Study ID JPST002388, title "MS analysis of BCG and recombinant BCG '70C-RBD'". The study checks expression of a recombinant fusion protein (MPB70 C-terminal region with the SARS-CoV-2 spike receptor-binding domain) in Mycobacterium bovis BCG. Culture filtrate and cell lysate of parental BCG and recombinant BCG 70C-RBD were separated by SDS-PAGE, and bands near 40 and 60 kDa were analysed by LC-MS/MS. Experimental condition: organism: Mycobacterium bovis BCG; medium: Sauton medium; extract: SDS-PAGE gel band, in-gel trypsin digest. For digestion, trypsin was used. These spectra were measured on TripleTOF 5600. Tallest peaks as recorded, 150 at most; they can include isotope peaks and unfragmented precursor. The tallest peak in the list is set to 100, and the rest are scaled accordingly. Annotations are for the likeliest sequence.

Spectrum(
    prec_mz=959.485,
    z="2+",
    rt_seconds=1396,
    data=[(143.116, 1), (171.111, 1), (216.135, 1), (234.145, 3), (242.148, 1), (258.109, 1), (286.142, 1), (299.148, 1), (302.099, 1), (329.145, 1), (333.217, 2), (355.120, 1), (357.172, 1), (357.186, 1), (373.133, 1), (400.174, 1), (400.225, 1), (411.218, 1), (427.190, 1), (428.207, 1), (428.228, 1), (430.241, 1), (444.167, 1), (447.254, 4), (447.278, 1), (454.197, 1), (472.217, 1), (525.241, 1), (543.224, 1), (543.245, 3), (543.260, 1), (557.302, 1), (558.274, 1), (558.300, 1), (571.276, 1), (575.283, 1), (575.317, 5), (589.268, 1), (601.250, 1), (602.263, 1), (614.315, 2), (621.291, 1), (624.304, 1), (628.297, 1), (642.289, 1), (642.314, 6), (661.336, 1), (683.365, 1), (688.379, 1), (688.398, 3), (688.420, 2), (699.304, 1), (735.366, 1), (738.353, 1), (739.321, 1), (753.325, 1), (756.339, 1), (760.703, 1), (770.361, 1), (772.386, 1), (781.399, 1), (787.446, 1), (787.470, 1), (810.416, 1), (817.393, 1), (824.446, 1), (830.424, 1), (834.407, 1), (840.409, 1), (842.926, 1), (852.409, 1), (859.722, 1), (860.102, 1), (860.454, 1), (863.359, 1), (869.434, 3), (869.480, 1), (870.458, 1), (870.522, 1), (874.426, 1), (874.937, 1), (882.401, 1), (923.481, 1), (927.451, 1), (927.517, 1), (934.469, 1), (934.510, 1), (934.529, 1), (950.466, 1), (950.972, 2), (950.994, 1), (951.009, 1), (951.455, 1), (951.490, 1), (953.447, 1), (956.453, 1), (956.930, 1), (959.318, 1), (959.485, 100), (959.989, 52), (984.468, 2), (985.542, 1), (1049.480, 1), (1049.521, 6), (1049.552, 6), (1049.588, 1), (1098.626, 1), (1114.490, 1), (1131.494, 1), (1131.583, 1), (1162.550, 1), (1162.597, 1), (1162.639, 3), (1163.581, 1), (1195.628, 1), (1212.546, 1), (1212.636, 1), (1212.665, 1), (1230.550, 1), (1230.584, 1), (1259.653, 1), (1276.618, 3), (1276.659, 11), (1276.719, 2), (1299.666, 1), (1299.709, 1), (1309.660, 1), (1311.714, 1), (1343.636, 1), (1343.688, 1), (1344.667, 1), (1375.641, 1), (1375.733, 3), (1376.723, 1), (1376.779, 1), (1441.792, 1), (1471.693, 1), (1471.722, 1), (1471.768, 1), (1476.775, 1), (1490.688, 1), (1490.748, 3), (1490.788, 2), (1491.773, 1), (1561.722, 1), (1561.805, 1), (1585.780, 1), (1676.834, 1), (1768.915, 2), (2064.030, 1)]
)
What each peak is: p++ (959.485); p++ isotope (959.989); y11 (1276.659); y9 (1049.521); b7 (642.314); y5 (575.317); y4 (447.254); b9 (869.434); y6 (688.398); b6 (543.245); y2 (234.145); y13 (1490.748); y12 (1375.733); y3 (333.217); p-NH3++ (950.972); b10 (984.468); a7 (614.315); y7 (787.470); y10 (1162.597); b8 (756.339); b5 (428.207); int. ADAD (373.133); y11-CH4SO (1212.665); y8 (934.510); b4 (357.172); y16++ (874.426); b7-H2O (624.304); int. ADA (258.109); b14 (1471.722); y14 (1561.805); b2 (171.111); b12 (1230.550); b12-H2O (1212.546); int. DVN (329.145); y15 (1676.834); b3 (242.148); b13 (1343.636); b15 (1585.780); p-H2O++ (950.466); b8-NH3 (739.321); b9-NH3 (852.409); y12++ (688.379); a2 (143.116); int. VAD (286.142); y11-NH3 (1259.653); b11-NH3 (1114.490); b8-H2O (738.353); int. DAD (302.099); y5-H2O (557.302); y14-H2O++ (772.386); y2-H2O (216.135); b11 (1131.494); y14++ (781.399)
Likeliest peptide: AVADADVNIDM[+15.9949]VLQNVSK
Conf.: confident
Other possibilities: none found
Mods: oxidation on M11 | Formula: C80H136N22O30S | Monoisotopic mass: 1916.9513 Da | Cleavages seen: 15 of 17 | Precursor neutral mass: 1916.955 Da